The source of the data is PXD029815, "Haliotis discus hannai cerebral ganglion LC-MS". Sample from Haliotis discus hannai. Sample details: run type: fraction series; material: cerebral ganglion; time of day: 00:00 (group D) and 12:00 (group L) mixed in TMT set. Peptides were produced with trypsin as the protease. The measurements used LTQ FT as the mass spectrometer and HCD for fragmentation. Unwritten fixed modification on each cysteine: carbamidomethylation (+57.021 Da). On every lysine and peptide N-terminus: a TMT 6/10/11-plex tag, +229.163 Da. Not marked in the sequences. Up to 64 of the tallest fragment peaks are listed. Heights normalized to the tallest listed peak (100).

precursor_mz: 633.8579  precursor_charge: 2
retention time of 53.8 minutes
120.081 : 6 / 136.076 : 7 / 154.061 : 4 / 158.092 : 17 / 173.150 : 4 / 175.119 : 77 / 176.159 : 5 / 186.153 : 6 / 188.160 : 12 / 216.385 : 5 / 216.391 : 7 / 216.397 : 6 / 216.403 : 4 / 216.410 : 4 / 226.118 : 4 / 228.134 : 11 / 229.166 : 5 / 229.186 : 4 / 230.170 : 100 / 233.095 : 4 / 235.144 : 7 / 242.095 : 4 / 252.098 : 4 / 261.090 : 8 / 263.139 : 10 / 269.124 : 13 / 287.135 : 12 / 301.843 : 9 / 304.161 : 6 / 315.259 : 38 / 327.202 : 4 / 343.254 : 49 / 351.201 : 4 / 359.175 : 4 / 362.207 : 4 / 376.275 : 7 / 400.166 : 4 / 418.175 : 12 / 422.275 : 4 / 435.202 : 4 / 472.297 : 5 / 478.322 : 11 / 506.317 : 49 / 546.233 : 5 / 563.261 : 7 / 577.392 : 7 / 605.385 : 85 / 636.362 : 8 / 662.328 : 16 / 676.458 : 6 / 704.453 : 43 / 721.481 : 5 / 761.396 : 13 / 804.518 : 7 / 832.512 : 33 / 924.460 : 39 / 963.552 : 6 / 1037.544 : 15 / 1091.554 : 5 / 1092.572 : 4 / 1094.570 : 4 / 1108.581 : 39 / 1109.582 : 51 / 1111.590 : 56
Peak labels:
ion	m/z
y1	175.12
y2	304.16
y3	435.20
y4	563.26
y5	662.33
y6	761.40
y7	924.46
b1	343.25
b2	506.32
b3	605.39
b4	704.45
b5	832.51
b6	963.55
y1-NH3	158.09
y2-NH3	287.14
y3-NH3	418.18
y4-NH3	546.23
a1	315.26
a2	478.32
a3	577.39
a4	676.46
a5	804.52
int VQ	228.13
int ME-CO	233.10
int YV-CO	235.14
int ME	261.09
int YV	263.14
int VVQ	327.20
int VQM	359.18
int YVV	362.21
immonium Y	136.08
intact tag	230.17
Assignment: LYVVQMER
Estimated confidence: confident
Competing matches: -
PTMs: only the fixed ones
Theoretical neutral mass: 1265.7005 Da
Precursor mass error: +0.6 ppm
Bonds covered: 7 of 7
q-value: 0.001
Observed mass: 1265.701 Da
Order not shown by the fragments: none